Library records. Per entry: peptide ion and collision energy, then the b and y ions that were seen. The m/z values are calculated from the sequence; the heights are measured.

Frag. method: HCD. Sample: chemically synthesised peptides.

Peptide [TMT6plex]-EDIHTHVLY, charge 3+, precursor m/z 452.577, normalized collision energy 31
182.081 43 y1+
295.165 18 y2+
359.213 5 b1+
362.695 12 b4++
413.219 19 b5++
441.745 1 y7++
474.240 100 b2+
481.748 99 b6++
531.293 29 y4+
587.324 29 b3+
587.825 3 b8++
632.340 2 y5+
724.383 37 b4+
825.430 45 b5+
962.489 1 b6+

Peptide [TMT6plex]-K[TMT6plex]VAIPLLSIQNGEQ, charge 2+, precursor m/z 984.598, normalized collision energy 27
147.076 8 y1+
276.119 3 y2+
333.140 2 y3+
447.183 14 y4+
575.242 24 y5+
587.428 4 b1+
597.423 11 b7++
640.939 16 b8++
686.497 5 b2+
688.326 6 y6+
697.481 10 b9++
757.534 11 b3+
761.510 43 b10++
775.358 8 y7+
818.532 37 b11++
847.042 25 b12++
870.618 72 b4+
888.442 4 y8+
911.564 100 b13++
1080.755 8 b6+
1098.579 29 y10+
1193.839 19 b7+
1211.663 3 y11+
1280.871 10 b8+
1393.955 16 b9+
1522.013 8 b10+

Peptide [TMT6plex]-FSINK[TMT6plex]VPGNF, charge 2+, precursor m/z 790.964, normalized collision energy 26
280.129 2 y2+
377.239 9 b1+
434.203 39 y4+
464.271 6 b2+
524.831 11 b5++
533.272 4 y5+
574.366 100 b6++
577.355 5 b3+
622.892 2 b7++
651.403 8 b8++
691.398 4 b4+
708.424 22 b9++
890.530 3 y6+
1004.573 6 y7+
1048.656 6 b5+
1117.657 2 y8+
1147.724 22 b6+
1204.689 4 y9+

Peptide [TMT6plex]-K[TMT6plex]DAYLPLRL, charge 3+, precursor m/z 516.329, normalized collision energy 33
132.102 3 y1+
288.203 1 y2+
294.218 8 b1++
351.731 100 b2++
387.250 16 b3++
387.747 5 y6++
468.781 34 b4++
498.340 15 y4+
525.323 80 b5++
573.850 8 b6++
611.424 5 y5+
630.392 17 b7++
774.487 5 y6+
845.524 21 y7+
960.551 4 y8+
1049.640 2 b5+

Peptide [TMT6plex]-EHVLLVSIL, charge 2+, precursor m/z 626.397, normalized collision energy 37
132.102 1 y1+
245.186 5 y2+
354.716 100 b4++
359.213 3 b1+
411.258 44 b5++
460.792 3 b6++
496.272 25 b2+
504.308 4 b7++
595.340 28 b3+
708.424 25 b4+
821.508 10 b5+
920.577 2 b6+
1007.609 1 b7+

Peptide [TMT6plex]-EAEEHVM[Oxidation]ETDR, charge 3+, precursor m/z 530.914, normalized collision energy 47
175.119 53 y1+
290.146 6 y2+
359.213 26 b1+
391.194 17 y3+
413.201 32 b5++
430.250 32 b2+
462.735 3 b6++
520.236 11 y4+
559.292 75 b3+
667.272 4 y5+
688.335 100 b4+
766.340 2 y6+
825.394 4 b5+

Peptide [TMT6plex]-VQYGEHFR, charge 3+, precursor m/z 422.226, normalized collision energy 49
175.119 46 y1+
230.127 10 y3++
322.187 40 y2+
329.239 100 b1+
457.297 46 b2+
459.246 13 y3+
588.289 2 y4+
620.361 3 b3+
645.310 6 y5+
677.382 2 b4+

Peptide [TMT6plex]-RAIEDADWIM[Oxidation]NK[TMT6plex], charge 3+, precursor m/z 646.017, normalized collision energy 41
193.639 3 b1++
229.158 2 b2++
285.700 1 b3++
319.181 1 y3++
350.221 7 b4++
376.276 19 y1+
386.271 5 b1+
407.735 46 b5++
443.253 6 b6++
457.308 2 b2+
490.319 27 y2+
500.767 100 b7++
561.794 1 y7++
570.393 2 b3+
593.806 8 b8++
637.354 8 y3+
650.348 1 b9++
699.435 4 b4+
750.438 1 y4+
814.462 16 b5+
885.499 3 b6+
1000.526 42 b7+
1186.605 4 b8+

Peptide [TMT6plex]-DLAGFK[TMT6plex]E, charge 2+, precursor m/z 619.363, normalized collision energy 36
345.197 100 b1+
390.726 5 y5++
458.281 57 b2+
505.318 28 y2+
529.318 58 b3+
545.837 32 b6++
586.340 40 b4+
652.387 20 y3+
709.408 74 y4+
733.408 40 b5+
780.445 82 y5+
893.529 65 y6+

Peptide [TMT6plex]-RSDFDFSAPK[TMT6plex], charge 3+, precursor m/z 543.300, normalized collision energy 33
237.168 23 y2++
272.686 2 y3++
294.669 35 b3++
316.202 4 y4++
368.203 1 b4++
376.276 14 y1+
425.716 100 b5++
473.328 72 y2+
499.251 14 b6++
542.767 36 b7++
544.366 11 y3+
578.285 19 b8++
626.812 1 b9++
631.398 12 y4+
778.466 20 y5+
850.426 10 b5+
893.493 2 y6+
997.494 2 b6+
1040.561 6 y7+
1084.526 4 b7+
1155.563 7 b8+

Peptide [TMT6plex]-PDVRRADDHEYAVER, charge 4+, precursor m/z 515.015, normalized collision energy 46
175.119 36 y1+
304.162 6 y2+
347.200 3 b7+++
385.542 7 b8+++
403.230 9 y3+
442.250 100 b2+
452.220 2 y7++
474.267 22 y4+
520.296 5 b7++
539.269 5 y13+++
541.318 1 b3+
577.809 8 b8++
637.330 28 y5+
646.339 2 b9++
710.860 1 b10++
766.373 12 y6+
903.432 11 y7+
1018.459 2 y8+

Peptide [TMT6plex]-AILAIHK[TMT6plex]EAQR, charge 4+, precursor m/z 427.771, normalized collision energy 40
175.119 23 y1+
301.207 61 b1+
303.178 3 y2+
333.196 16 y6+++
374.215 18 y3+
402.609 1 b7+++
414.291 100 b2+
424.781 1 b6++
430.761 51 y5++
445.624 1 b8+++
499.291 62 y6++
503.257 23 y4+
527.375 89 b3+
555.833 12 y7++
591.351 11 y8++
598.413 72 b4+
647.893 3 y9++
711.497 11 b5+

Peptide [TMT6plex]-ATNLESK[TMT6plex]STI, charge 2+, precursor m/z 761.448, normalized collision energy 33
301.207 75 b1+
402.255 33 b2+
516.298 41 b3+
601.861 79 b7++
629.382 37 b4+
645.377 81 b8++
677.440 18 y4+
695.901 100 b9++
758.425 68 b5+
764.472 74 y5+
845.457 15 b6+
893.514 42 y6+
1006.598 22 y7+
1120.641 19 y8+
1221.689 51 y9+

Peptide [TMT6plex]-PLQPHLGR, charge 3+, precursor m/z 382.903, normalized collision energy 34
175.119 33 y1+
232.140 23 y2+
241.645 26 y4++
290.172 24 y5++
327.223 10 b1+
345.224 65 y3+
401.742 2 b5++
440.307 100 b2+
482.283 44 y4+
568.366 50 b3+
579.336 74 y5+
707.395 3 y6+
820.479 2 y7+